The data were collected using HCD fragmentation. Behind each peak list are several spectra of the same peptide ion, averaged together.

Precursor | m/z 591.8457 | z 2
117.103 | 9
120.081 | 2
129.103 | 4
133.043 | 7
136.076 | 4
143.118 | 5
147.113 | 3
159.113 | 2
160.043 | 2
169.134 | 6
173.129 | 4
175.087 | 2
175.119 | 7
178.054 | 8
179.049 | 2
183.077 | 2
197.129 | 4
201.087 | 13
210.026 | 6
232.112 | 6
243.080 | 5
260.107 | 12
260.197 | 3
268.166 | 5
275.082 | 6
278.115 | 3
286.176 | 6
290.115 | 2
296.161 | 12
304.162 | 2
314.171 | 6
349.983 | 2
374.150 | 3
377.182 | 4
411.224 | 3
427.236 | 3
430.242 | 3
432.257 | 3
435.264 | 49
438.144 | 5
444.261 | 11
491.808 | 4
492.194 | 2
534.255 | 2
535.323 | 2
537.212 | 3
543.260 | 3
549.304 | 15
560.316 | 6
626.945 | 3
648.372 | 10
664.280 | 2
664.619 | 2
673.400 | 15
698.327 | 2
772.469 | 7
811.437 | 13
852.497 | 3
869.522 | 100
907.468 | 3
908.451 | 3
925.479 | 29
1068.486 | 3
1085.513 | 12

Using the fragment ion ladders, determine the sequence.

Precursor m/z 591.8457 at 2+ works out to 1181.677 Da neutral mass.

y-ion ladder, read starting at the C-terminus, from H2O plus a proton (19.018):
y1 175.119: +156.101 = R
y2 304.162: +129.043 = E
y3 432.257: +128.095 = K
y4 560.316: +128.059 = Q
y5 673.400: +113.084 = L/I
y6 772.469: +99.069 = V
y7 869.522: +97.053 = P
MH+ minus the last y ion: 313.16 = an unresolved gap

Reading the b ions from the N-terminus, with a proton (1.007) as the start:
b2 201.087: +200.080 = perhaps A + E, or C + P (order unknown)
b3 314.171: +113.084 = L/I
b4 411.224: +97.053 = P

Reading, N- to C-terminus: {200.080}LPVLQKER (unresolved stretches are given as masses). Leu and Ile weigh the same, so both are written L.

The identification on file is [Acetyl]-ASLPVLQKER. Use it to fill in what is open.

200.080: [Acetyl]-AS, 200.080 by calculation
Its calculated mass is 1181.677 Da, and the precursor gives 1181.677.

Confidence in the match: firm, 99%
Ion assignments: 169.134 is internal PV-CO | 175.119 is y1 | 183.077 is b2-H2O | 197.129 is internal PV | 201.087 is b2 | 286.176 is a3 | 296.161 is b3-H2O | 304.162 is y2 | 314.171 is b3 | 411.224 is b4 | 432.257 is y3 | 435.264 is y7^2 | 491.808 is y8^2 | 535.323 is y9^2 | 560.316 is y4 | 673.400 is y5 | 772.469 is y6 | 852.497 is y7-NH3 | 869.522 is y7